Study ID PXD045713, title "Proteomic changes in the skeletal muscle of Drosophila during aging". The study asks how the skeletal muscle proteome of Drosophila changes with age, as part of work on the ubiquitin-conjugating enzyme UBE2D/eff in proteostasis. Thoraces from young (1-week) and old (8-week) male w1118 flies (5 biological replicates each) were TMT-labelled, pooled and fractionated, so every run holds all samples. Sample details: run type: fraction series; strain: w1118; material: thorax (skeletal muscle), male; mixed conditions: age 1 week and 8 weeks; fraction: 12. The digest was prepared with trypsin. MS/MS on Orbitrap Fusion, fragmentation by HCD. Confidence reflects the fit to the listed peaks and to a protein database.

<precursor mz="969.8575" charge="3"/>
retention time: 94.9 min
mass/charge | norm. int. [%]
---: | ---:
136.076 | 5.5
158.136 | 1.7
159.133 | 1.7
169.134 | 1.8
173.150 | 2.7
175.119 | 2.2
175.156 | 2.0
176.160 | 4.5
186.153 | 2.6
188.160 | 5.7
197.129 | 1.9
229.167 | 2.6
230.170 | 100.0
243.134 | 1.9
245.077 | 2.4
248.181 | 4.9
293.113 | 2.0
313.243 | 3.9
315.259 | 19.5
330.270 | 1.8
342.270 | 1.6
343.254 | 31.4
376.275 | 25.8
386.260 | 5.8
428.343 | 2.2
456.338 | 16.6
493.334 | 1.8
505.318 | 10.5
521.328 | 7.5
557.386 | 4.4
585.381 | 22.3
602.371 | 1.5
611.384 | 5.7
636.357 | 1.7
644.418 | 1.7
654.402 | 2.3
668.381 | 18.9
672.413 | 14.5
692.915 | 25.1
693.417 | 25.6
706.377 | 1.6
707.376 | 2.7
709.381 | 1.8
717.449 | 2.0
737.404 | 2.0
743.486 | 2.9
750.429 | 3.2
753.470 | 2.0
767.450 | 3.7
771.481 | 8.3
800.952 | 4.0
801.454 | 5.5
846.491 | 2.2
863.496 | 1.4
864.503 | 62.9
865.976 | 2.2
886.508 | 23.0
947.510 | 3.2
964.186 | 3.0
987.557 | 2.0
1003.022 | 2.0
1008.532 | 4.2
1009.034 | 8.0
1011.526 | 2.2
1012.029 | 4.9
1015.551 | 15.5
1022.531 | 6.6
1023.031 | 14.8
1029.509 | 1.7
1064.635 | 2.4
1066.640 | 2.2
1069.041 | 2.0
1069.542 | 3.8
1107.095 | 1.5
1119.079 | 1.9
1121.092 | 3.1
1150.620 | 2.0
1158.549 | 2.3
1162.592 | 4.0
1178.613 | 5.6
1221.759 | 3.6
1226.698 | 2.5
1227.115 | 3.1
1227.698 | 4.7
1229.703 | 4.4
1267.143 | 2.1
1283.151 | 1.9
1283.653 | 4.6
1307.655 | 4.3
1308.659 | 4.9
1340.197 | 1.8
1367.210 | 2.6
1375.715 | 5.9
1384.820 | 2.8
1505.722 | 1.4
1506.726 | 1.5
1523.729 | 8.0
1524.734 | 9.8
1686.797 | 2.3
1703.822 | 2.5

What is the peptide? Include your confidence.
- [+229.1629]-ILESVDEYETDYK[+229.1629]PVYEK[+229.1629]: 99%

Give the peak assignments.
- imm(Y), 136.076
- int(PV-CO), 169.134
- int(PV), 197.129
- cleaved tag, 230.170
- int(LE), 243.134
- int(DE), 245.077
- int(EY), 293.113
- a1, 315.259
- b1, 343.254
- y1, 376.275
- a2, 428.343
- b2, 456.338
- int(YK[+229.1629]-CO), 493.334
- y2, 505.318
- int(YK[+229.1629]), 521.328
- a3, 557.386
- b3, 585.381
- y6^2, 611.384
- int(DYK[+229.1629]), 636.357
- a4, 644.418
- b4-H2O, 654.402
- y3, 668.381
- b4, 672.413
- y7^2, 692.915
- y7^2 13C, 693.417
- int(YK[+229.1629]PV), 717.449
- int(TDYK[+229.1629]), 737.404
- a5, 743.486
- y8^2, 750.429
- b5-H2O, 753.470
- y4, 767.450
- b5, 771.481
- y9^2, 800.952
- y9^2 13C, 801.454
- y5-H2O, 846.491
- y5, 864.503
- b6, 886.508
- parent-NH3^3, 964.186
- a7, 987.557
- y12-NH3^2, 1003.022
- y12^2, 1011.526
- y12^2 13C, 1012.029
- b7, 1015.551
- b13^2, 1022.531
- b13^2 13C, 1023.031
- y13^2, 1069.041
- y13^2 13C, 1069.542
- a8, 1150.620
- b8, 1178.613
- y6, 1221.759
- y17^2, 1283.151
- y17^2 13C, 1283.653
- b9, 1307.655
- b9 13C, 1308.659
- y7, 1384.820
- b11-H2O, 1505.722
- b11-H2O 13C, 1506.726
- b11, 1523.729
- b11 13C, 1524.734
- b12, 1686.797

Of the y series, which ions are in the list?
y1, y2, y3, y4, y5, y6, y7, y8, y9, y12, y13 and y17.

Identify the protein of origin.
GPN-loop GTPase (Dmel\CG3704, Q9V3R3), residues 262 to 279 (not unique: other genes encoding it, 1).